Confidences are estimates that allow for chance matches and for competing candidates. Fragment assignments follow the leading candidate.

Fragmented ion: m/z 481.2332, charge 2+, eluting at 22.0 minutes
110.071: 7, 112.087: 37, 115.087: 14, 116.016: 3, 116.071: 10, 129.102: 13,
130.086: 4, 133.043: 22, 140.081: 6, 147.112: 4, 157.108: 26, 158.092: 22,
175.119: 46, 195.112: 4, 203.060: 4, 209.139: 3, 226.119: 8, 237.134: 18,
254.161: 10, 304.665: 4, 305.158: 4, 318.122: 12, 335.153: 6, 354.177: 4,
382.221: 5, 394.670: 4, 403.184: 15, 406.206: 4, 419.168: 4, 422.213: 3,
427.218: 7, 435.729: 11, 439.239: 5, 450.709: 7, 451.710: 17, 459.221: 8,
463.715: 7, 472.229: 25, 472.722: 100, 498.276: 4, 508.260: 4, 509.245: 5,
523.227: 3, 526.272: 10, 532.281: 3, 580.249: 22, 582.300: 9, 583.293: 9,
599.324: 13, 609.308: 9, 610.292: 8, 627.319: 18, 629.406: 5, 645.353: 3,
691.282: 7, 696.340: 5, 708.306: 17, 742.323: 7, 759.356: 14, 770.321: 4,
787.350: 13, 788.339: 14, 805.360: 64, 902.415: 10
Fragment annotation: imm R-17 (112.09) | imm C(cam) (133.04) | y1-18 (157.11) | y1-17 (158.09) | y1 (175.12) | PQ internal (226.12) | b2-17 (237.13) | b2 (254.16) | b6-18^2+ (305.16) | y2-17 (318.12) | y2 (335.15) | b3 (382.22) | y7-17^2+ (394.67) | y7^2+ (403.18) | y3-17 (419.17) | b4-17 (422.21) | b4 (439.24) | precursor-18^2+ (472.23) | precursor-17^2+ (472.72) | a5 (498.28) | b5-18 (508.26) | b5-17 (509.25) | y4 (523.23) | b5 (526.27) | y5 (580.25) | a6 (599.32) | b6-18 (609.31) | b6-17 (610.29) | b6 (627.32) | y6-17 (691.28) | y6 (708.31) | a7 (759.36) | b7-17 (770.32) | b7 (787.35) | y7-17 (788.34) | y7 (805.36)
Shortlist: {"RPQGSTC(cam)R": "99%"}
Elemental formula: C36H64N16O13S; Calculated monoisotopic mass: 960.4559 Da; Mass error: -4.3 ppm; Cleavages seen: 7 of 7; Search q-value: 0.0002; From protein: Complement C2 (C2, P06681); Protein positions: 594-601; Observed mass: 960.452 Da

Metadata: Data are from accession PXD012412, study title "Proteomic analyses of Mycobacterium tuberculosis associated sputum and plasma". Species in the dataset: Mycobacterium tuberculosis and Homo sapiens. Experimental condition: material: blood plasma; extract: FASP tryptic digest. Protease for the digest: trypsin. The fragmentation method was HCD, and the measurements were made on Q Exactive.